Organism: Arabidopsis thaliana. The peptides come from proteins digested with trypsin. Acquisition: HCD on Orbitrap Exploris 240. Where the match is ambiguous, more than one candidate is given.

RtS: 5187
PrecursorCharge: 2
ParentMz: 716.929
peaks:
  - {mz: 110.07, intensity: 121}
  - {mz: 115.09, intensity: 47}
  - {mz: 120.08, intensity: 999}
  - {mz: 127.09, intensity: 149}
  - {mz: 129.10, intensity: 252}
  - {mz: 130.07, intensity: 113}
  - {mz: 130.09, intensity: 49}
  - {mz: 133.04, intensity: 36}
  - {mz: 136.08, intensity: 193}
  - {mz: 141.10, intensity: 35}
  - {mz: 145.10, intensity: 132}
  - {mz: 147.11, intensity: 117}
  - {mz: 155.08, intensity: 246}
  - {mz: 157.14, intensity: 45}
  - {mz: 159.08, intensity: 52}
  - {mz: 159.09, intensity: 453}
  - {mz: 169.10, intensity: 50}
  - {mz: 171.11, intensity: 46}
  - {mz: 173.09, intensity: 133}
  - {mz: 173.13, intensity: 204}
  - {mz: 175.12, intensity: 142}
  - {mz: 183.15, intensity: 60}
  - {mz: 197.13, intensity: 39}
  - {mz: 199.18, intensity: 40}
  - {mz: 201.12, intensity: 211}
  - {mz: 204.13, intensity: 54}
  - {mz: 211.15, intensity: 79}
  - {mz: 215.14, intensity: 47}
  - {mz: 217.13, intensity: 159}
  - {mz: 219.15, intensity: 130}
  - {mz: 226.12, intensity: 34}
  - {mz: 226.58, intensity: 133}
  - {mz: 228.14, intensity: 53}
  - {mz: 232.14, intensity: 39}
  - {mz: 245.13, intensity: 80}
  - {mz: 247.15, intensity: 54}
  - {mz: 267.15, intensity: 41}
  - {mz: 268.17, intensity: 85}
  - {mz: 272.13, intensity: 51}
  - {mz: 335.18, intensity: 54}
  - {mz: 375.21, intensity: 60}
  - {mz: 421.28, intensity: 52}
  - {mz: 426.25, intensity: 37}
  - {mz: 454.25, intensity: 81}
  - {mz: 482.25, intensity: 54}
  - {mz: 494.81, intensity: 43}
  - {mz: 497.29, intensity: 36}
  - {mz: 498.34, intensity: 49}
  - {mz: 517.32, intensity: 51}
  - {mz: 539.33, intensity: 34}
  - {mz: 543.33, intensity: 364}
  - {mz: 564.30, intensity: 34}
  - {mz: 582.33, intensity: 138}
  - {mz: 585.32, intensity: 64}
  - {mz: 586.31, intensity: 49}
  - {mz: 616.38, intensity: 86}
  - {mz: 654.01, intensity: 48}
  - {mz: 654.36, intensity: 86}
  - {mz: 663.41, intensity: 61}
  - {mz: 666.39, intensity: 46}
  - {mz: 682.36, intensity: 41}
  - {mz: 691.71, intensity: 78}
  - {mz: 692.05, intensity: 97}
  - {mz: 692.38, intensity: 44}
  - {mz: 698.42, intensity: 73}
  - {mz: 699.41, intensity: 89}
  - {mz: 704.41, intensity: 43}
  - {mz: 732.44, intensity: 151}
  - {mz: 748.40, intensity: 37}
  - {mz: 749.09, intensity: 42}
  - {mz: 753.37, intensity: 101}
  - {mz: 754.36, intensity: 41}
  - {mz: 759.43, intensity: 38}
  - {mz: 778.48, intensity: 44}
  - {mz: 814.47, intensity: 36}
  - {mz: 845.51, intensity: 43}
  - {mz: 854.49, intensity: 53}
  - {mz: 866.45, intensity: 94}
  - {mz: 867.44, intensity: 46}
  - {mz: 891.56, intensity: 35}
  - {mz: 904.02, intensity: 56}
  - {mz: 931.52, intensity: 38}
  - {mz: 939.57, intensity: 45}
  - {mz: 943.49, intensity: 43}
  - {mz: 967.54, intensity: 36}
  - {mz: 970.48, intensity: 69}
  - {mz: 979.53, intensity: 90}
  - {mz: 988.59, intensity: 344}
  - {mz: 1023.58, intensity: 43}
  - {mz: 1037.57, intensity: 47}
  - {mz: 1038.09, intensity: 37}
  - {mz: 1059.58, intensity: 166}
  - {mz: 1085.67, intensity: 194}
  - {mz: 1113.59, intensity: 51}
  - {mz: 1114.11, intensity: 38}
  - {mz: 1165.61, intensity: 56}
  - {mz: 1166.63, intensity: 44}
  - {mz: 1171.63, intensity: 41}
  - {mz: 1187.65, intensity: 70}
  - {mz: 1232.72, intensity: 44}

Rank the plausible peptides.
SLFPPLILELYK
ID confidence: 99%

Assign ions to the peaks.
{"120.08": "immonium F", "129.10": "y_1-H2O", "130.09": "y_1-NH3", "136.08": "immonium Y", "147.11": "y_1", "173.13": "a_2", "201.12": "b_2", "421.28": "PPLI internal", "494.81": "y_8^2", "543.33": "y_9^2", "663.41": "PPLILE internal", "778.48": "y_6", "891.56": "y_7", "988.59": "y_8", "1085.67": "y_9", "1232.72": "y_10"}

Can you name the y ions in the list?
y1, y6, y7, y8, y9 and y10.

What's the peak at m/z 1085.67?
m/z 1085.67 is identified as y_9, representing the last 9 residues (PPLILELYK), charge 1+.

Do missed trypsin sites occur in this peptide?
Count: 0.

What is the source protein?
(thale cress) hypothetical protein (At4g01995, A0A654FL43), residues 112 to 123; number of other genes with the same peptide: 2.